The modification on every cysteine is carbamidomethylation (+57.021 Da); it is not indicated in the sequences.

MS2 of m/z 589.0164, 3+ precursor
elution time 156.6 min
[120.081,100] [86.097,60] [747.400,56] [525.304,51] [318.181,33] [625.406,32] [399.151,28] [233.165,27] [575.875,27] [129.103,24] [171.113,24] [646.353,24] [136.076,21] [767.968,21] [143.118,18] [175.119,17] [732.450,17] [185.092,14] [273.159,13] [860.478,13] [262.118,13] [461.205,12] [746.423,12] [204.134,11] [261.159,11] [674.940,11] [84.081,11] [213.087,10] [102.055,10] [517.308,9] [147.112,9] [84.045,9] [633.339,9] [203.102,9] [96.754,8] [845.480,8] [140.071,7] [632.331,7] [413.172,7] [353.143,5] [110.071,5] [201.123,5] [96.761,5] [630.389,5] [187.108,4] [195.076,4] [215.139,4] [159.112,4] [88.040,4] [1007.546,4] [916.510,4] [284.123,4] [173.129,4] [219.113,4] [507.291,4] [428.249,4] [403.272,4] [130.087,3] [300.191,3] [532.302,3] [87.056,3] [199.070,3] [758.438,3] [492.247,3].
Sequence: ETADVVSLVVVKPRPR (90%)
Elemental formula: C78H137N23O23; Precursor error: +0.9 ppm; Intensity explained: 30%; Bonds covered: 6 of 15; Order not fixed by the main ion series: E1-T2, S7-P15
Ions assigned:
y1	175.119
y10++	575.875
y11++	625.406
y12++	674.940
y13++	732.450
y14++	767.968
b2-H2O	213.087
b3-H2O	284.123
b4-H2O	399.151
a1	102.055
a2	203.102
internal-VSL	300.191
imm. E-H2O	84.045
imm. K-NH3	84.081
imm. L/I	86.097
imm. D	88.040
Likely co-fragmented peptide: VAFITGGGTGIGK (2+, m/z 589.33): y1 147.112, b2 171.113, y2 204.134, b3 318.181, b7 646.353, y9 747.400, y10 860.478, y11 1007.546

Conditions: The sample material stems from Trichoplax sp. H2. Sample conditions: material: whole animals. Proteins were subjected to digestion with trypsin. How were the spectra acquired? On Q Exactive, using HCD.